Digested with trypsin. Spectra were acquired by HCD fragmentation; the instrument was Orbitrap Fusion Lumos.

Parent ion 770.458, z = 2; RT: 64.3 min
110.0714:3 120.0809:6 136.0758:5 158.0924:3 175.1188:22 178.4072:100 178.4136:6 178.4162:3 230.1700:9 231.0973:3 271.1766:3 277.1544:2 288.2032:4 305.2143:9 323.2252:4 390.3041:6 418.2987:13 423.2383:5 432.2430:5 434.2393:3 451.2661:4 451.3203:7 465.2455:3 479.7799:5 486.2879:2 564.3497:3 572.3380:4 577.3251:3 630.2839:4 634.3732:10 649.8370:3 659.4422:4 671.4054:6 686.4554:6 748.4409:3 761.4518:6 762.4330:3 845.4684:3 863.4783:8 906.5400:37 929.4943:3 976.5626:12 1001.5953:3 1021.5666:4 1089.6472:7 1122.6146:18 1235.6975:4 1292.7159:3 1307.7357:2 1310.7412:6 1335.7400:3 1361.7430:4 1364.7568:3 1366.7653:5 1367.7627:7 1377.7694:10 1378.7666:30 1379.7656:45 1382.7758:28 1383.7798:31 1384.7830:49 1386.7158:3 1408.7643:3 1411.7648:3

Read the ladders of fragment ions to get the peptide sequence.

The precursor ion at m/z 770.458 carries charge 2+, so its neutral mass is 1538.901 Da.

y-ion series, C-terminus onward, starting at 19.018 (water plus a proton):
y1 175.1188: +156.1010 = R
y2 288.2032: +113.0844 = L/I
y3 451.2661: +163.0629 = Y
y4 564.3497: +113.0836 = L/I
y 906.5400: +342.1903 = perhaps R + W (order unknown)
y 1021.5666: +115.0266 = D
y 1122.6146: +101.0480 = T
Step from the final y ion to the whole peptide (MH+): 417.29 = L/I with the terminal +304.21

b series, read from the N-terminus, starting from a proton (1.007):
b1 418.2987: +417.2914 = L/I with the terminal +304.21
b3 634.3732: +216.0745 = perhaps D + T, or E + S (order unknown)
b4 762.4330: +128.0598 = Q
b5 863.4783: +101.0453 = T
b6 976.5626: +113.0843 = L/I
b7 1089.6472: +113.0846 = L/I
The gap from the last b ion to the whole peptide (MH+, less water) is 432.25, which corresponds to residues left unassigned

Peptide match [TMTpro]-LTDQTLIYLR; calc. mass 1538.899 Da. The mass differences alone cannot distinguish L from I.

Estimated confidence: firm, 99%
Fragment assignments: 136.0758 -> imm. Y; 158.0924 -> y1-NH3; 175.1188 -> y1; 271.1766 -> y2-NH3; 288.2032 -> y2; 305.2143 -> tag ion; 390.3041 -> a1; 418.2987 -> b1; 434.2393 -> y3-NH3; 451.2661 -> y3; 564.3497 -> y4; 634.3732 -> b3; 761.4518 -> precursor-H2O^2; 762.4330 -> b4; 845.4684 -> b5-H2O; 863.4783 -> b5; 906.5400 -> y7; 976.5626 -> b6; 1021.5666 -> y8; 1089.6472 -> b7; 1122.6146 -> y9